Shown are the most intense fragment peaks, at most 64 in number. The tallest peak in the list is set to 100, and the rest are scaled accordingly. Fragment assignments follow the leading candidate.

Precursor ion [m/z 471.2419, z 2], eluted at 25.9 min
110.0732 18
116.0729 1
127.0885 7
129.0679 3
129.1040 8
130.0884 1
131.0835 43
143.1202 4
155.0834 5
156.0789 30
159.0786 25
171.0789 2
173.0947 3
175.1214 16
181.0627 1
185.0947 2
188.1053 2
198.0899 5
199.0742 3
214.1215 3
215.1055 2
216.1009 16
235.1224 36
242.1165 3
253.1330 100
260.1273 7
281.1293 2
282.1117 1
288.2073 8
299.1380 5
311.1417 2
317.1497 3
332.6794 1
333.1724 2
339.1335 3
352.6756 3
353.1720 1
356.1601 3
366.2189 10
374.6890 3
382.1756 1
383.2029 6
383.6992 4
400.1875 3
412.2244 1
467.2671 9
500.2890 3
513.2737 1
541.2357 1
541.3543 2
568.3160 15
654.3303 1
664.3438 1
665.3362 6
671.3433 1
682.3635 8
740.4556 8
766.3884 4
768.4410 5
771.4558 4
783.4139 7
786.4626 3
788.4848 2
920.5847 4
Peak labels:
* 156.0789 = y1
* 253.1330 = y2
* 366.2189 = y3
* 467.2671 = y4
* 568.3160 = y5
* 682.3635 = y6
* 783.4139 = y7
* 159.0786 = b2
* 260.1273 = b3
* 235.1224 = y2-H2O
* 664.3438 = y6-H2O
* 665.3362 = y6-NH3
* 332.6794 = y6-H2O 2+
* 333.1724 = y6-NH3 2+
* 766.3884 = y7-NH3
* 383.2029 = y7-H2O 2+
* 383.6992 = y7-NH3 2+
* 242.1165 = b3-H2O
* 356.1601 = b4-H2O
* 671.3433 = b7-H2O
* 131.0835 = a2
* 155.0834 = int. AT-H2O
* 173.0947 = int. AT
* 188.1053 = int. TN-CO
* 198.0899 = int. TN-H2O
* 216.1009 = int. TN
* 299.1380 = int. TNT-H2O
* 317.1497 = int. TNT
* 110.0732 = imm. H
Rank 1: SATNTTLPH - high, 99%
Explained intensity: 76% | Cleavages seen: 7 of 8

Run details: The sample analysed here came from Homo sapiens. Dissociation method: HCD.